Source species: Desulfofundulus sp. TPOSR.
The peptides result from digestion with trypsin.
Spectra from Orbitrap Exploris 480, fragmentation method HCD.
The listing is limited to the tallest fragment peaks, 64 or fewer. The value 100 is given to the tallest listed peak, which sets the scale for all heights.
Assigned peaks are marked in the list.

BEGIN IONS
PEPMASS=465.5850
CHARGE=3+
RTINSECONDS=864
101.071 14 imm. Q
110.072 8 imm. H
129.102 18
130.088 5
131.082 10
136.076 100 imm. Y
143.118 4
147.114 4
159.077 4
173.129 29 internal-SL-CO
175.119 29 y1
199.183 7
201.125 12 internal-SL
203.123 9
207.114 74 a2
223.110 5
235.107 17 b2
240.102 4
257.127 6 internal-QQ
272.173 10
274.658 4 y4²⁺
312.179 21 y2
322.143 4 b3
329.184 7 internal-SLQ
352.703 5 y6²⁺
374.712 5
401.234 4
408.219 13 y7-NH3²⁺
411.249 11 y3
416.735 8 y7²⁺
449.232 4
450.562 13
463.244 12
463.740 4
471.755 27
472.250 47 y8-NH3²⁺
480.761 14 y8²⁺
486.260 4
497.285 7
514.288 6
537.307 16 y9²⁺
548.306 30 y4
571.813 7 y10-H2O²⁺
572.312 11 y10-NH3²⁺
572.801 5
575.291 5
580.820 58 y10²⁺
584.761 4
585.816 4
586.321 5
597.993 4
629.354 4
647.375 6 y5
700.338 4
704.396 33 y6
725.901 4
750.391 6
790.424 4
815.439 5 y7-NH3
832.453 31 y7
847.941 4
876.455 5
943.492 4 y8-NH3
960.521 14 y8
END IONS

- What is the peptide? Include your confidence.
  AYSLQQGVHVHR [99%]

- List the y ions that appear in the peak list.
  y1, y2, y3, y4, y5, y6, y7, y8, y9 and y10.